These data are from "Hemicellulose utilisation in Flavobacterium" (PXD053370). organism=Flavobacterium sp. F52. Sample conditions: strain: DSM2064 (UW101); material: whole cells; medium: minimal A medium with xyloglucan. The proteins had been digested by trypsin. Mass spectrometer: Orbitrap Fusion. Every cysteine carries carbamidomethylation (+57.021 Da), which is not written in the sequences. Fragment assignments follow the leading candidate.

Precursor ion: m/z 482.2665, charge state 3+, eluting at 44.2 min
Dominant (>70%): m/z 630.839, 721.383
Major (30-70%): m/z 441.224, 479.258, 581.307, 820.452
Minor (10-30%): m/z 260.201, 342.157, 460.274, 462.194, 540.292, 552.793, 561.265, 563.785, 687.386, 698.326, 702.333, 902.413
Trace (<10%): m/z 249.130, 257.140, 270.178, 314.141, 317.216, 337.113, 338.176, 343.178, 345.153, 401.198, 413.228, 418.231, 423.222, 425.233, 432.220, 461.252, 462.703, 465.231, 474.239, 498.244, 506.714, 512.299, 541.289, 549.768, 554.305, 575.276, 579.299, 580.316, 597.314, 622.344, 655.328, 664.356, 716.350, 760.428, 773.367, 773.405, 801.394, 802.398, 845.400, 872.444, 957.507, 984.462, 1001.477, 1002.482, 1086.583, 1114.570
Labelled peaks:
- 460.274: y(4)
- 664.356: y(6)
- 721.383: y(7)
- 820.452: y(8)
- 957.507: y(9)
- 479.258: y(9)(2+)
- 552.793: y(10)(2+)
- 581.307: y(11)(2+)
- 630.839: y(12)(2+)
- 687.386: y(13)(2+)
- 270.178: internal LVG
- 342.157: internal GFH
- 441.224: internal VGFH
Matches:
1. ALVGFHVGGFAEIK (99%)
Modifications: none
Cleavages seen: 9 of 13
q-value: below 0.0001
Observed mass: 1443.778 Da
Residues whose order the peaks leave open: G9-F10, A11-K14